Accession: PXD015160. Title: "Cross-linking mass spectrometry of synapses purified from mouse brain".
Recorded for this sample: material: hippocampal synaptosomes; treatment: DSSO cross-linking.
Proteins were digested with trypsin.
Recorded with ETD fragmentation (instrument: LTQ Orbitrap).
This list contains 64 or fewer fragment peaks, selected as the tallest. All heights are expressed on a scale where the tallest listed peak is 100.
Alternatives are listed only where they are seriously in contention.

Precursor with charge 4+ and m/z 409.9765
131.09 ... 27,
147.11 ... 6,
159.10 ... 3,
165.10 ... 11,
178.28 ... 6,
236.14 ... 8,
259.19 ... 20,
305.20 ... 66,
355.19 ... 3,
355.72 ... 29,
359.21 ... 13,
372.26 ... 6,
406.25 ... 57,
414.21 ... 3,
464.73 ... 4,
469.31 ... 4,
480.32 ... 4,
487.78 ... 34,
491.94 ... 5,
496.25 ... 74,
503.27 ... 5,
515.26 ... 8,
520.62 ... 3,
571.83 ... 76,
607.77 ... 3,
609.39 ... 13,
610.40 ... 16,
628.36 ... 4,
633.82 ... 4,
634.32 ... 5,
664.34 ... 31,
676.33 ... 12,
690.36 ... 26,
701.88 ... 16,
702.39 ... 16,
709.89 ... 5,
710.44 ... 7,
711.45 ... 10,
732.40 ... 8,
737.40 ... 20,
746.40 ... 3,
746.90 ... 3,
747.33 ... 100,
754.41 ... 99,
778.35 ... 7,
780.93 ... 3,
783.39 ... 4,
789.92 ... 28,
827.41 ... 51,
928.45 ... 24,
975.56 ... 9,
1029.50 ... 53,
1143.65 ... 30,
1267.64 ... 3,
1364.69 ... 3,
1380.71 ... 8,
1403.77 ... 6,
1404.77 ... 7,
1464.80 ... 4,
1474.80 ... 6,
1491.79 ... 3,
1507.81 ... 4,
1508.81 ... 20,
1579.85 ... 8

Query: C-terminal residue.
K (lysine).

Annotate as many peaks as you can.
y1 at 147.11, y3 at 372.26, y4 at 469.31, z1 at 131.09, z2 at 259.19, z5 at 609.39, z5++ at 305.20, z6 at 710.44, z6++ at 355.72, z7++ at 406.25, z8++ at 487.78, z10++ at 571.83, z12++ at 701.88, z13++ at 737.40, z13+++ at 491.94, c1 at 165.10, c2 at 236.14, c4 at 496.25, c6 at 664.34, c7 at 827.41, c8 at 928.45, c9 at 1029.50, c12++ at 690.36, c13 at 1507.81, c13++ at 754.41, c13+++ at 503.27, z5+H at 610.40, z6+H at 711.45, z8+H at 975.56, z10+H at 1143.65, z12+H at 1403.77, z13+H at 1474.80, z12++ isotope at 702.39, z12+H isotope at 1404.77

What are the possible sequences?
1. FAYPAPYTTRPPKK: 99%

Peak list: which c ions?
c1, c2, c4, c6, c7, c8, c9, c12 and c13.